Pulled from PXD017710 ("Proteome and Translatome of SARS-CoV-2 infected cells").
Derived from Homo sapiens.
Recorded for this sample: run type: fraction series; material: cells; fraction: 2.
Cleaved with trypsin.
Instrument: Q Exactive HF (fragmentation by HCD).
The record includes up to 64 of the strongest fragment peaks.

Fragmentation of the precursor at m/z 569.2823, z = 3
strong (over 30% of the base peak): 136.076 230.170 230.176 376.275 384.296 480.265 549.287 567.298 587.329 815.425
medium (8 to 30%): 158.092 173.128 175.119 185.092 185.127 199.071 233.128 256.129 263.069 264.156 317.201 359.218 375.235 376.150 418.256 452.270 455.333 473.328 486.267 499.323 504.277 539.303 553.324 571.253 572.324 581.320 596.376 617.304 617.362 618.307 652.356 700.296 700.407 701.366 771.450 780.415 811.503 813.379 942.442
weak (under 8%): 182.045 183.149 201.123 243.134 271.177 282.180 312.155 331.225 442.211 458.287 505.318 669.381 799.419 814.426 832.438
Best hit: [TMT6plex]-SYSPYDM[Oxidation]LESIR
Confidence: 99%
Formula: C72[13C]4H117N16[15N]O25S | Calculated monoisotopic mass: 1704.8232 Da | Mass error: +1.1 ppm | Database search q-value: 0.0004 | Order not fixed by the main ion series: P4-D6, S10-I11
What each peak is: 136.076 immonium Y, 158.092 y1-NH3, 173.128 int(SI-CO), 175.119 y1, 185.092 int(SP), 201.123 int(SI), 230.170 whole tag, 243.134 int(LE), 263.069 int(DM[Oxidation]), 271.177 y2-NH3, 317.201 b1, 375.235 y3, 376.150 int(PYD), 452.270 a2, 480.265 b2, 486.267 y4-H2O, 504.277 y4, 539.303 a3, 549.287 b3-H2O, 567.298 b3, 617.362 y5, 815.425 y7-CH4SO, 942.442 b6